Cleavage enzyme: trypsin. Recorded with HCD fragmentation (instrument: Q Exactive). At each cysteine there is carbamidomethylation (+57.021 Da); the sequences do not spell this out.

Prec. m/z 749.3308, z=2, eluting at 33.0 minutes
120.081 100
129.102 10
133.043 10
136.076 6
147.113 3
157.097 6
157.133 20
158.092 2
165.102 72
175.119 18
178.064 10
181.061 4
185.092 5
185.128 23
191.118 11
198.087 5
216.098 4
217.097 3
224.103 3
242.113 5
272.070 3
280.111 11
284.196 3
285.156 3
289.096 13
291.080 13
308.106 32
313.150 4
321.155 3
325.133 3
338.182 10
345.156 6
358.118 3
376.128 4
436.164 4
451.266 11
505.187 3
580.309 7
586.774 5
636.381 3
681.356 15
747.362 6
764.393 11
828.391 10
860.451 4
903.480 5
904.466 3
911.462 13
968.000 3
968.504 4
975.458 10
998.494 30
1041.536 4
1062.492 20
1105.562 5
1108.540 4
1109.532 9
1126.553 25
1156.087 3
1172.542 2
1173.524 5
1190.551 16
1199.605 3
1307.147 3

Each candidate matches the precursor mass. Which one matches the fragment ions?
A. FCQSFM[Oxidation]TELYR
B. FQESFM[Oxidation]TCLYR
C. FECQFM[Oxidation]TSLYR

A, peptide FCQSFM[Oxidation]TELYR. Totals of matched b and y ions: 11 for A, 3 for B and 3 for C.

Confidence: 99%
Ion assignments: 120.081 imm(F), 308.106 b2, 998.494 y8-CH4SO, 1126.553 y9-CH4SO, 1062.492 y8, 175.119 y1, 1190.551 y9, 681.356 y5, 911.462 y7-CH4SO, 289.096 internal CQ, 451.266 y3, 280.111 a2, 764.393 y6-CH4SO, 828.391 y6, 975.458 y7, 338.182 y2, 133.043 imm(C(cam)), 580.309 y4, 136.076 imm(Y), 198.087 internal QS-H2O, 586.774 y9-H2O(2+), 1173.524 y9-NH3, 436.164 b3, 216.098 internal QS, 376.128 internal CQS, 358.118 internal CQS-H2O, 321.155 y2-NH3, 505.187 b4-H2O, 158.092 y1-NH3, 1172.542 y9-H2O